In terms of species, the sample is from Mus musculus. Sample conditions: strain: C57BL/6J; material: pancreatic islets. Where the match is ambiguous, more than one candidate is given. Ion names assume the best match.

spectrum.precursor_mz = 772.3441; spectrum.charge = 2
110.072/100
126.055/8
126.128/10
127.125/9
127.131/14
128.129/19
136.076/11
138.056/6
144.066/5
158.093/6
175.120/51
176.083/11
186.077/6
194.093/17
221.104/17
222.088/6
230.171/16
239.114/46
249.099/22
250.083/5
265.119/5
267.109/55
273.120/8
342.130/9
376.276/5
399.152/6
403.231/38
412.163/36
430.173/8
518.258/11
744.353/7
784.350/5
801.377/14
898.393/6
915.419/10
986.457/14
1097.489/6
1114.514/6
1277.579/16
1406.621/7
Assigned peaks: 110.072 -> immonium H, 267.109 -> b2, 175.120 -> y1, 239.114 -> a2, 403.231 -> y3, 412.163 -> b3-H2O, 249.099 -> b2-H2O, 1277.579 -> y11, 986.457 -> y9, 801.377 -> y7, 136.076 -> immonium Y, 518.258 -> y4, 915.419 -> y8, 342.130 -> internal-PED, 430.173 -> b3, 273.120 -> y2-NH3, 744.353 -> y6, 1406.621 -> y12, 158.093 -> y1-NH3, 1097.489 -> y10-NH3, 898.393 -> y8-NH3, 399.152 -> internal-GPED, 1114.514 -> y10, 784.350 -> y7-NH3
Top candidate: HEYQANGPEDLN(deam)R
Estimated probability: 0.99
Modifications: deamidation on N12 | Elemental formula: C64H94N20O25 | Theoretical neutral mass: 1542.6699 Da | Error: +2.4 ppm | Bonds covered: 10 of 12 | Protein: Destrin (Dstn, Q9R0P5) | Protein's organism: Mus musculus | Observed mass: 1542.674 Da | Order taken from the database: P8-E9, L11-N12